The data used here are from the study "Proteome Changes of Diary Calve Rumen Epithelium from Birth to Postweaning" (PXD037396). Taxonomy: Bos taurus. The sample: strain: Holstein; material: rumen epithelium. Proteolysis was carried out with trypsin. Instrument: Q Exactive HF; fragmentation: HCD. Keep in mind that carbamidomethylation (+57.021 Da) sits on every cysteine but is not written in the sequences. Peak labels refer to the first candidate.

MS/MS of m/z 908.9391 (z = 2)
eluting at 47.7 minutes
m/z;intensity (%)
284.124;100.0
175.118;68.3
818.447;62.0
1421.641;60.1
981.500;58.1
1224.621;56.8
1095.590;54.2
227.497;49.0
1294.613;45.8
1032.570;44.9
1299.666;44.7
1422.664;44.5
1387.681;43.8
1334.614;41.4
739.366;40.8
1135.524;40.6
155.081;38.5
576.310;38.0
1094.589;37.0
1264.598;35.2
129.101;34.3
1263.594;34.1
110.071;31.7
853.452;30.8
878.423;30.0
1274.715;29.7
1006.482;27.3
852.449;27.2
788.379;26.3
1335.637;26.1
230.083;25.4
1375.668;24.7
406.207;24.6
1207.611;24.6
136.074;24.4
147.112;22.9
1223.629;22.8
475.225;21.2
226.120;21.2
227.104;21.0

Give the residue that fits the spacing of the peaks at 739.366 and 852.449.
Observed difference: 113.083. Matching residue: leucine or isoleucine (L/I). Residue mass: 113.084.

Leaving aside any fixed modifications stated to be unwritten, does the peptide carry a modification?
No, none.

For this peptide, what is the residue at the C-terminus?
R (arginine).

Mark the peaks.
Y immonium = 136.074; y1 = 175.118; b3-H2O = 284.124; y4 = 406.207; y6 = 576.310; y7 = 739.366; y8 = 852.449; y9 = 981.500; y10 = 1094.589; y11 = 1223.629

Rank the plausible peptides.
EATEYEIELYGISSGR - confident

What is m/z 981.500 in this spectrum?
The identity of the m/z 981.500 peak is y9: the last 9 residues (ELYGISSGR), charge 1+.

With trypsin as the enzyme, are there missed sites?
Count: 0.